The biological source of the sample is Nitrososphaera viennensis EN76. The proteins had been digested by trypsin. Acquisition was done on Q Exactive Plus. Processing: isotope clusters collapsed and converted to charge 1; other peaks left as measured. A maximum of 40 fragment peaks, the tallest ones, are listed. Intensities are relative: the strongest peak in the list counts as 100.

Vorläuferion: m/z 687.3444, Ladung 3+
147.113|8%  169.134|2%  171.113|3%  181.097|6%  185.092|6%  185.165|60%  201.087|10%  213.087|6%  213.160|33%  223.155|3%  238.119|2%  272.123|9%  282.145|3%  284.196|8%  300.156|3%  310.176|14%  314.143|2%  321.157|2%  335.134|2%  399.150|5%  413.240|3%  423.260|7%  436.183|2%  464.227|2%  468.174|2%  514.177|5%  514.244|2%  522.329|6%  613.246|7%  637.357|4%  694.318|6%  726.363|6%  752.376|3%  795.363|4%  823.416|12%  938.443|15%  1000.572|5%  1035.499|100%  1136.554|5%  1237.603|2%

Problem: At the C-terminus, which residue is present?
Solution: K, lysine.

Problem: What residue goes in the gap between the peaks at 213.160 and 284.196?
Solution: Gap 71.036: alanine (A), residue mass 71.037.

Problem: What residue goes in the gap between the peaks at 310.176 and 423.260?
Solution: gap=113.084; residue=leucine or isoleucine (L/I); residue mass=113.084

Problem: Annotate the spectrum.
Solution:
- y9, 1035.499
- a2, 185.165
- b2, 213.160
- y8, 938.443
- y2, 310.176
- int. AE, 201.087
- int. AEA, 272.123
- b3, 284.196
- y1, 147.113
- y3, 423.260
- int. PDADDV, 613.246
- int. PD, 213.087
- int. PD-CO, 185.092
- y4, 522.329
- int. PDAD, 399.150
- int. PDADD, 514.177
- y10, 1136.554
- y5, 637.357
- int. VAE-H2O, 282.145
- b4, 413.240
- int. VA, 171.113
- int. VAE, 300.156
- y6, 752.376
- b13, 1237.603
- int. AANG, 314.143

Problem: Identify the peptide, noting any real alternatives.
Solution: {"IVAEAANGPTTPDADDVLYK": "almost certain, 99%"}

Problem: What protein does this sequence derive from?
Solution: Glutamate dehydrogenase (gdhA, A0A060HPJ2), residues 312 to 331.

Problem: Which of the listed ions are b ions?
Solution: b2, b3, b4 and b13.

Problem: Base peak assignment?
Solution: What appears at m/z 1035.499 is y9, namely the last 9 residues (PDADDVLYK), charge 1+.